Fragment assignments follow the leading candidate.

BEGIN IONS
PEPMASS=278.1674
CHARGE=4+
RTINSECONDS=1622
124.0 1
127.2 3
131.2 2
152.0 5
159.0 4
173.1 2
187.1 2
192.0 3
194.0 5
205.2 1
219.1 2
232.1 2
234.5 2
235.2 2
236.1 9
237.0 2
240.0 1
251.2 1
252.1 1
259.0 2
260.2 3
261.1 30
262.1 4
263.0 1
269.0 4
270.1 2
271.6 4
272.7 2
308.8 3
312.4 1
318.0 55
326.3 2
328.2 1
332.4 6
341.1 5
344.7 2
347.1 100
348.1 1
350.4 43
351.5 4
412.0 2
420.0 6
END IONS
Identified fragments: 159.0 = b2 | 318.0 = y9(3+) | 347.1 = y10(3+)
Top candidate: ASLHIQGGAKK
Match confidence: 75%
Close rivals: none close

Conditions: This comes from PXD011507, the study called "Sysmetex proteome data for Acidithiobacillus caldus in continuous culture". Organism(s): Acidithiobacillus caldus. Sample conditions: strain: DSM 8584; genome: GCF_000175575.2; setting: axenic continuous culture, 38 °C; medium: Mackintosh basal salt medium with 5 mM potassium tetrathionate, pH 2.0. The protease here was trypsin. Which instrument and fragmentation? LTQ Orbitrap Elite and CID. Fragment masses are of low resolution, good to about 0.5 m/z.